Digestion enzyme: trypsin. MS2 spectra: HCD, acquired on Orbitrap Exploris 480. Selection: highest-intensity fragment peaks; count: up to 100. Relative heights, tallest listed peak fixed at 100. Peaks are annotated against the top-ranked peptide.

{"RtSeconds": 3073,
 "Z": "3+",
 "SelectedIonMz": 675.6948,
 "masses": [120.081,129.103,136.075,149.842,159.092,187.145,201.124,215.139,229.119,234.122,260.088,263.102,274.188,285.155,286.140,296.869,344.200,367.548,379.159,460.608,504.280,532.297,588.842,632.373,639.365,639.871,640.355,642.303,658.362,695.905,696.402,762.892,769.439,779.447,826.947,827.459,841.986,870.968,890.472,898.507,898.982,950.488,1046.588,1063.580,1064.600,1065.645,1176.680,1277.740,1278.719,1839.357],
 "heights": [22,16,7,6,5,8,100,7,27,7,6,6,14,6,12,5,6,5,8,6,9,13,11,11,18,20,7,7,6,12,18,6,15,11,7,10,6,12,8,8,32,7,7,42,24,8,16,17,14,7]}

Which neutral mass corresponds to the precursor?
2024.063 Da, found by subtracting 1.00728 from the m/z and multiplying the difference by 3.

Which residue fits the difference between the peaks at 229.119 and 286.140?
Delta = 57.021; match: glycine (G) (residue mass 57.021).

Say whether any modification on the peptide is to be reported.
Negative.

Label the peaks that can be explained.
274.188 y2, 504.280 y4, 632.373 y5, 779.447 y6, 1063.580 y9, 532.297 y9^2, 1176.680 y10, 588.842 y10^2, 1277.740 y11, 639.365 y11^2, 695.905 y12^2, 769.439 y13^2, 826.947 y14^2, 898.982 y16^2, 229.119 b2, 286.140 b3, 890.472 y16-17^2, 201.124 a2, 187.145 internal LT-28, 215.139 internal LT, 260.088 internal GSD, 263.102 internal DF, 285.155 internal IGN, 120.081 immonium F, 639.871 y11^2 13C, 696.402 y12^2 13C

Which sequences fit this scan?
DLGSDFLTIGNLFKTEVR, 99%

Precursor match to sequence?
The mass error is +2.3 ppm, as the calculated m/z is 675.6932.